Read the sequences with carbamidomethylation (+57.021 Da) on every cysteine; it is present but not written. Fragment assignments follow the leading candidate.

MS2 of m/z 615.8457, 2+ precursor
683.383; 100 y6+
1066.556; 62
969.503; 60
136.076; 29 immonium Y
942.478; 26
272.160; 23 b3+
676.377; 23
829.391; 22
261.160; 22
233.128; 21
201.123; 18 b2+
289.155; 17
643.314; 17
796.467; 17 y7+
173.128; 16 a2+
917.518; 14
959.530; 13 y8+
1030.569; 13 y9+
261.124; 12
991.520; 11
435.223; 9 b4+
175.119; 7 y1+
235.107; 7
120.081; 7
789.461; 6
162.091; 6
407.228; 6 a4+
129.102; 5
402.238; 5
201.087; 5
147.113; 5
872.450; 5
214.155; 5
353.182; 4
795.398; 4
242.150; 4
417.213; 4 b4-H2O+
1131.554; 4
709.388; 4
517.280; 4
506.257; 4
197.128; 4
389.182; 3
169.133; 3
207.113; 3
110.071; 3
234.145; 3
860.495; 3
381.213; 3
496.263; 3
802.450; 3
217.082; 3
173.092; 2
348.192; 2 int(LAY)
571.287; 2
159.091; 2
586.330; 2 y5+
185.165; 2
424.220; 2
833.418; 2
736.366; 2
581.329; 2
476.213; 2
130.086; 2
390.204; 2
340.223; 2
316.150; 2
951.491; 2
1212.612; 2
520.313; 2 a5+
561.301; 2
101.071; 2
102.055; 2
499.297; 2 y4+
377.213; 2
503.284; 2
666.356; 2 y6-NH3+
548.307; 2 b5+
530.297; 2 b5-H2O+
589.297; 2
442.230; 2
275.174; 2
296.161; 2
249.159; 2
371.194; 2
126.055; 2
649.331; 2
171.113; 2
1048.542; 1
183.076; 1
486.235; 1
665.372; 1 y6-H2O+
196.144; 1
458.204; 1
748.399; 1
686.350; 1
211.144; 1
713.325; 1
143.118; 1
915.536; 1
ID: SLAYLPSPNLR (very strong)
Calculated monoisotopic mass: 1229.6768 Da; Precursor mass error: +0.0 ppm; Matched intensity: 35%; Bond coverage: 7 of 10; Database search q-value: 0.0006; Source protein: Rhodanese-like domain-containing protein 4A, chloroplastic (LOC107777443, A0A1S3YLS0); Measured neutral mass: 1229.677 Da

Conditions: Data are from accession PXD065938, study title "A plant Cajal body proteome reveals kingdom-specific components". Organism(s): Nicotiana benthamiana. Recorded for this sample: material: leaf nuclear fractions and isolated Cajal bodies; extract: fluorescence-activated sorted nuclei and particles, crosslink reversed; method: label-free, Orbitrap Exploris 480, top20 HCD; pooled peak list. The digestion used trypsin. Multiply charged fragments may be listed at their singly charged m/z, since the data were charge-deconvoluted.